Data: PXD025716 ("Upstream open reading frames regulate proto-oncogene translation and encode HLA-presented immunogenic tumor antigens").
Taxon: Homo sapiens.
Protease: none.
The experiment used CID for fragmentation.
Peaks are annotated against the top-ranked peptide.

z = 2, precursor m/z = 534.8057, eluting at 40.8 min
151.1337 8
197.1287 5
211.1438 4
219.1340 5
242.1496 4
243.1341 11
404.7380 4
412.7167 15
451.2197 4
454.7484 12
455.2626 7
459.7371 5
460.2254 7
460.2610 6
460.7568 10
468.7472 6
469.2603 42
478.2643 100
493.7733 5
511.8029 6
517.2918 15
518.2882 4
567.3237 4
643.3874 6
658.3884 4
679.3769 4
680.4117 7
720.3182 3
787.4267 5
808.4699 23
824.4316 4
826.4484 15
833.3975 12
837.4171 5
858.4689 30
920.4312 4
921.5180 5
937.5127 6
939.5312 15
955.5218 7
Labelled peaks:
658.3884 → y5
787.4267 → y6 +E
858.4689 → y7 +A
955.5218 → y8 +P
478.2643 → y8²⁺
211.1438 → b2 +LP
567.3237 → b5 +AER
680.4117 → b6 +I
808.4699 → b7 +Q
404.7380 → b7²⁺
937.5127 → b8 +E
469.2603 → b8²⁺
243.1341 → y2-H2O
242.1496 → int. IQ
Candidates, best first:
#1 LPAERIQEI 0.99
Theoretical neutral mass: 1067.5975 Da
Precursor mass error: -0.6 ppm
Matched intensity: 57%
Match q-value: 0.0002
Protein match: Glycylpeptide N-tetradecanoyltransferase 1 (NMT1, P30419)
Taxon: Homo sapiens